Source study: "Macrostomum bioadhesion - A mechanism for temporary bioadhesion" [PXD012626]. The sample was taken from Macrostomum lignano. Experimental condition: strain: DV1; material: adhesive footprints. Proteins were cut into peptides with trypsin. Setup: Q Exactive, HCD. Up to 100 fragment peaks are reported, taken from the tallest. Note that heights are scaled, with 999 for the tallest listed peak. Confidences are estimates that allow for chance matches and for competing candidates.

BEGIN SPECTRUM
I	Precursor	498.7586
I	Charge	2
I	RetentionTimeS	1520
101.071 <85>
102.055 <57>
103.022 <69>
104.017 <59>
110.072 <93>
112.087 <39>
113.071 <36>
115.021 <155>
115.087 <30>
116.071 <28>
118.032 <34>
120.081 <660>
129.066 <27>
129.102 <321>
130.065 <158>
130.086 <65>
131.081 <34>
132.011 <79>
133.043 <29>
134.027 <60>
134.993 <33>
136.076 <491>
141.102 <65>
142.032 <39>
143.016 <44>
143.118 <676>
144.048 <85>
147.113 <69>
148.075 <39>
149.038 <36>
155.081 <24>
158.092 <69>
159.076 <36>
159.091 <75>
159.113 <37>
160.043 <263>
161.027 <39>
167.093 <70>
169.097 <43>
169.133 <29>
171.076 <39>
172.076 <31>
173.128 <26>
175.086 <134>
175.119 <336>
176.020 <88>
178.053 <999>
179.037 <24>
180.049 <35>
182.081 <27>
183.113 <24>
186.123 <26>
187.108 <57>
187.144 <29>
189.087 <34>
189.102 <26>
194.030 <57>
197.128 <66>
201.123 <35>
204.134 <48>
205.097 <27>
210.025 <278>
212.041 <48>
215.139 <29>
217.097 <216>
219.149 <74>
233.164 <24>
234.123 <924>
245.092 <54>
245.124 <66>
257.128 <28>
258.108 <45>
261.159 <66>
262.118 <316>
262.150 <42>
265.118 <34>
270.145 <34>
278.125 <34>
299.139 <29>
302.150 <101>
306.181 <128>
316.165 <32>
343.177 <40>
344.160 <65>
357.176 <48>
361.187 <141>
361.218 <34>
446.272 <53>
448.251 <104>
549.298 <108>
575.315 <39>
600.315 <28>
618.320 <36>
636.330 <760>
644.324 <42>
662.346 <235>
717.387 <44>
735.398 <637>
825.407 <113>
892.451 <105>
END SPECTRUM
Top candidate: NFVSTSVSR (prob. 0.99)
Formula: C42H69N13O15
Mass error: -1.0 ppm
Share of listed intensity explained: 38%
Bonds covered: 7 of 8
Neutral mass: 995.503 Da
Order not fixed by the main ion series: N1-F2
Matched peaks: 112.09 imm. R-NH3; 120.08 imm. F; 158.09 y1-NH3; 175.12 y1; 234.12 a2; 245.09 b2-NH3; 245.12 y2-NH3; 262.12 b2; 262.15 y2; 343.18 b3-H2O; 344.16 b3-NH3; 361.19 b3; 361.22 y3; 448.25 y4; 549.30 y5; 618.32 y6-H2O; 636.33 y6; 717.39 y7-H2O; 735.40 y7